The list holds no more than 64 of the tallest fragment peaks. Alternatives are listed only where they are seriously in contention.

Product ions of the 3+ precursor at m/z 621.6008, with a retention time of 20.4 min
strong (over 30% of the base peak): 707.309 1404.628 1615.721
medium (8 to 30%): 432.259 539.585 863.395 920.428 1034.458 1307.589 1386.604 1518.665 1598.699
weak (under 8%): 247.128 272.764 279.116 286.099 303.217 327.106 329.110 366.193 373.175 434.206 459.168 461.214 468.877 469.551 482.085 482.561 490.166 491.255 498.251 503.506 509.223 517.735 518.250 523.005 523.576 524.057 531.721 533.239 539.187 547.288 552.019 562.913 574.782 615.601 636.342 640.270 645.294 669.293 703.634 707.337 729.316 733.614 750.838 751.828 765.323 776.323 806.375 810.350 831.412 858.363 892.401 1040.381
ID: C(cam)SPNPC(cam)LNGGVC(cam)DEKR 99%
Mods: carbamidomethylation on C1, carbamidomethylation on C6 and carbamidomethylation on C12
Elemental formula: C72H119N25O27S3
Error: -3.4 ppm
Bond coverage: 12 of 15
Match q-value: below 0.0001
Assigned peaks: y2 at 303.217, y3 at 432.259, y4 at 547.288, y5 at 707.309, y6 at 806.375, y7 at 863.395, y8 at 920.428, y9 at 1034.458, y9 2+ at 517.735, y11 at 1307.589, y12 at 1404.628, y13 at 1518.665, y14 at 1615.721, b4 at 459.168, y9-NH3 2+ at 509.223, y11-H2O 2+ at 645.294, y12-H2O at 1386.604, y13-H2O 2+ at 750.838, y14-NH3 at 1598.699, b3-H2O at 327.106, b5-NH3 at 539.187, b10-NH3 at 1040.381, prec-H2O 3+ at 615.601

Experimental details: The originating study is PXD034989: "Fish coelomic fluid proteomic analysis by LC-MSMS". Proteins were subjected to digestion with trypsin. MS/MS acquired on timsTOF Pro.